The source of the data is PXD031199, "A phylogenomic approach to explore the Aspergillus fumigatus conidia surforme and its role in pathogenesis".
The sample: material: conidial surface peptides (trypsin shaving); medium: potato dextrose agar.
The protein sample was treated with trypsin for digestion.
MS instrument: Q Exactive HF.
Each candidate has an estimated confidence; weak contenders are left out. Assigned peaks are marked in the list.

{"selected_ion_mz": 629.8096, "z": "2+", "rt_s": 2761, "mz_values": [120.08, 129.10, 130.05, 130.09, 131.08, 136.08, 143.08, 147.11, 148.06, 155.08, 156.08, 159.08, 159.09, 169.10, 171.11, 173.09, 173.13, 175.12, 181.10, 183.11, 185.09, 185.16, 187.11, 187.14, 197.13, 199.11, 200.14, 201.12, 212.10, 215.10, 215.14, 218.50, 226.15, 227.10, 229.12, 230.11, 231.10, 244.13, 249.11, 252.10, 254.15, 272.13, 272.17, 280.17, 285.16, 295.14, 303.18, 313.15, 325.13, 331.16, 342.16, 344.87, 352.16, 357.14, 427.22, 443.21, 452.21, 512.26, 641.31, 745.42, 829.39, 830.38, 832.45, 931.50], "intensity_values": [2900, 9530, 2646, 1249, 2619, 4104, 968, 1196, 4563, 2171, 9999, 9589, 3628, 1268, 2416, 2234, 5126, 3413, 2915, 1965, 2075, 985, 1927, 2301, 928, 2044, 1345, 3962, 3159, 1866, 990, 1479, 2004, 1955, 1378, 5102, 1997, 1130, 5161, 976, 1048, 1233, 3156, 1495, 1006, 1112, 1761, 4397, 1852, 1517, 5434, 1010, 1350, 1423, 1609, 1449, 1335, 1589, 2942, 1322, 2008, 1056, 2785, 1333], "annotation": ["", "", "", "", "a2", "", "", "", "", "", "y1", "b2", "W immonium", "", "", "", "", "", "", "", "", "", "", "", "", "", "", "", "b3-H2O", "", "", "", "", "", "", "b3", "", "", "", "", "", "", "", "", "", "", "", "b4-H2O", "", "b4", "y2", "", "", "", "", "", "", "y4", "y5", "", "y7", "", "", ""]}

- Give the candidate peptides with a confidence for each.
  1. TGATVSTEGLWH: 99%